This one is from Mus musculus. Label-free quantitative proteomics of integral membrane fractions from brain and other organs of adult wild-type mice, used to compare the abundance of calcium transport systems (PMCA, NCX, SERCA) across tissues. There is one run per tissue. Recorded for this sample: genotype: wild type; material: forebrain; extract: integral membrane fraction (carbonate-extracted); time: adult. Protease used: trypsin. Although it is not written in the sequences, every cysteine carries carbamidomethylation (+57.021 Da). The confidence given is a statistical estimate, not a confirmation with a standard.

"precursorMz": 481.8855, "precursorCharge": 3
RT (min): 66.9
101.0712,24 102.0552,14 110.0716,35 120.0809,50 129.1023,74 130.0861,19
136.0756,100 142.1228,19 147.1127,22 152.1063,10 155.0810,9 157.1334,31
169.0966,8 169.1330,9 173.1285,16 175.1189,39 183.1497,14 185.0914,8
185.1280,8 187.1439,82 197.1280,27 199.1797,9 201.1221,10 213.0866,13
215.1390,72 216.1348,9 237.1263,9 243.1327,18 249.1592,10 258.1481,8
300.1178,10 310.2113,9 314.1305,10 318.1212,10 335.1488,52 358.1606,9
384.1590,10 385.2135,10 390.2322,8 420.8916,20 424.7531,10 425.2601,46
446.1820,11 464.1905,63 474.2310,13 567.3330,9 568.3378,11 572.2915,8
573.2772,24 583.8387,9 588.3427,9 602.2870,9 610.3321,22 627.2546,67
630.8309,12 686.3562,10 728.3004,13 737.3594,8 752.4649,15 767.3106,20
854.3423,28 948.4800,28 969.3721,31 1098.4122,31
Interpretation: LTLEDSGTYECR
Certainty: high, 99%
Mods: only the fixed ones | Chemical formula: C59H94N16O24S | Calculated mass: 1442.6348 Da | Mass error: -0.1 ppm | Explained intensity: 51% | Cleavages seen: 7 of 11 | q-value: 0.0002 | Protein's organism: Mus musculus | Residues the ladder does not order: L1-T2, L3-D5, S6-G7
Peak labels: 102.0552 -> imm E; 136.0756 -> imm Y; 175.1189 -> y1; 187.1439 -> a2; 197.1280 -> b2-H2O; 215.1390 -> b2; 243.1327 -> int. LE; 310.2113 -> b3-H2O; 314.1305 -> y4²⁺; 318.1212 -> y2-NH3; 335.1488 -> y2; 358.1606 -> int. LED; 384.1590 -> y6-H2O²⁺; 446.1820 -> y3-H2O; 464.1905 -> y3; 572.2915 -> b5; 627.2546 -> y4; 728.3004 -> y5; 767.3106 -> y6-H2O; 854.3423 -> y7-H2O; 969.3721 -> y8-H2O; 1098.4122 -> y9-H2O